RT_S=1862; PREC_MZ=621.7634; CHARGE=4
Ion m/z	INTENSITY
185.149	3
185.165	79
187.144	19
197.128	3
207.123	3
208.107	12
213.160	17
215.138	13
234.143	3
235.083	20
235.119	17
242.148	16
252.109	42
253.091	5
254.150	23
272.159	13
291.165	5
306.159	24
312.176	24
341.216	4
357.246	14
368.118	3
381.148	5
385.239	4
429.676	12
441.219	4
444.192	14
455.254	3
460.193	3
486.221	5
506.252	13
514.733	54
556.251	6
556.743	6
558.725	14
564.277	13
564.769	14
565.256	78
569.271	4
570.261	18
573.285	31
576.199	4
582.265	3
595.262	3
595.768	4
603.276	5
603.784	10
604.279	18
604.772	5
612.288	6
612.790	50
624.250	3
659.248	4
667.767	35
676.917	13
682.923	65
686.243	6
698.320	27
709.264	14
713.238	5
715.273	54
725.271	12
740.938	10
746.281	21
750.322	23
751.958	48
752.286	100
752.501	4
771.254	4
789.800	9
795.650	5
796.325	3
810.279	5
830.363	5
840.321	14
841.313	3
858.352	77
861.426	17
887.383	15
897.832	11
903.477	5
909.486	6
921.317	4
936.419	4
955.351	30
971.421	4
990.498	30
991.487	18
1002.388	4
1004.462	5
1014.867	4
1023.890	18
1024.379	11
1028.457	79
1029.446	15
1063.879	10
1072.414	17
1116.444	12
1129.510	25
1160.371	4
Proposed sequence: VIQPHDDTEDSMNDHEDTNGSK (99%)
Chemical formula: C98H150N30O44S
Calculated mass: 2483.0143 Da
Protein match: Nuclear transcription factor Y subunit beta (NFYB, P25208)
Protein positions: 28-49
Species: Homo sapiens
Neutral mass: 2483.024 Da
Residues the ladder does not order: E16-D17, T18-N19, S21-K22
Ion assignments: 185.165 a2+; 213.160 b2+; 234.143 y2+; 291.165 y3+; 341.216 b3+; 368.118 internal HDD; 444.192 y8++; 506.252 y5+; 558.725 y10++; 603.276 y6-H2O+; 624.250 y11++; 659.248 y12-NH3++; 667.767 y12++; 682.923 y18+++; 715.273 y19+++; 725.271 y13++; 750.322 y7+; 789.800 y14++; 795.650 y21+++; 840.321 y15++; 887.383 y8+; 897.832 y16++; 955.351 y17++; 1002.388 y9+; 1014.867 y18-H2O++; 1023.890 y18++; 1063.879 y19-NH3++; 1072.414 y19++; 1116.444 y10+

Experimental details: Taxonomy: Homo sapiens. Fragmentation technique: HCD.